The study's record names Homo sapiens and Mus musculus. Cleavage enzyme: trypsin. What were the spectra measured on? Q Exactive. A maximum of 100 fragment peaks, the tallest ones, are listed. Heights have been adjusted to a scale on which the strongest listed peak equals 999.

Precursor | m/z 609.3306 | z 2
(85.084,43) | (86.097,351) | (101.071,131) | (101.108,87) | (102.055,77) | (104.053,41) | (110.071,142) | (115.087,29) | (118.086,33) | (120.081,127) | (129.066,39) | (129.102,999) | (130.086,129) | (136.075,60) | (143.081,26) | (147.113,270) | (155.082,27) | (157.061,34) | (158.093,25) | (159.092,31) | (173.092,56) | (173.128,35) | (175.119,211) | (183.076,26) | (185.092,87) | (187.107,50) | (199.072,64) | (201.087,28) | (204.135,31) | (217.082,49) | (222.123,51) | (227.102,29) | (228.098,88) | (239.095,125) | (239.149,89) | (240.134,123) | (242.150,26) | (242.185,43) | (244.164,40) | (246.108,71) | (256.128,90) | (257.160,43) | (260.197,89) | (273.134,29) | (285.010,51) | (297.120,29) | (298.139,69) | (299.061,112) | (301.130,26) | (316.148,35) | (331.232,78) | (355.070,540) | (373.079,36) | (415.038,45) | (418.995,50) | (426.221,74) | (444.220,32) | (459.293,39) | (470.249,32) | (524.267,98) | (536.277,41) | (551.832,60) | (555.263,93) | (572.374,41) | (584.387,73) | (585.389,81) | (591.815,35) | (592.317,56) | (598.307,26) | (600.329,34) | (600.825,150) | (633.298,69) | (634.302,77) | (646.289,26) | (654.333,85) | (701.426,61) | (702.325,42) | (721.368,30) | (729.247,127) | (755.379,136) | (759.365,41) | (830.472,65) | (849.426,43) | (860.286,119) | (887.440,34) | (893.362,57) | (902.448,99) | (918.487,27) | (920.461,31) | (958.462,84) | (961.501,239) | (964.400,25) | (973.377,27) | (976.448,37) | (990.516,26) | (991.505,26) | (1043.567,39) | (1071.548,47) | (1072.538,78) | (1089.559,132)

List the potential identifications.
#1 KQMEELQALK - 99%

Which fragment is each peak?
129.102 y1-H2O
86.097 immonium L/I
147.113 y1
961.501 y8
600.825 prec-NH3 2+
1089.559 y9
101.071 immonium Q
130.086 y1-NH3
240.134 b2-NH3
260.197 y2
239.149 b2-H2O
101.108 a1
958.462 b8
331.232 y3
1072.538 y9-NH3
102.055 immonium E
830.472 y7
701.426 y6
1071.548 b9
242.185 y2-H2O
257.160 b2
536.277 b9 2+
104.053 immonium M
572.374 y5
759.365 b6
459.293 y4
600.329 prec-H2O 2+
887.440 b7
444.220 b7 2+
646.289 b5
Probably co-isolated: ESVFTVEGGHR (2+, m/z 609.30): y1 175.119, b2 217.082, b3 316.148, y4 426.221, y5 555.263, y6 654.333, y7 755.379, y8 902.448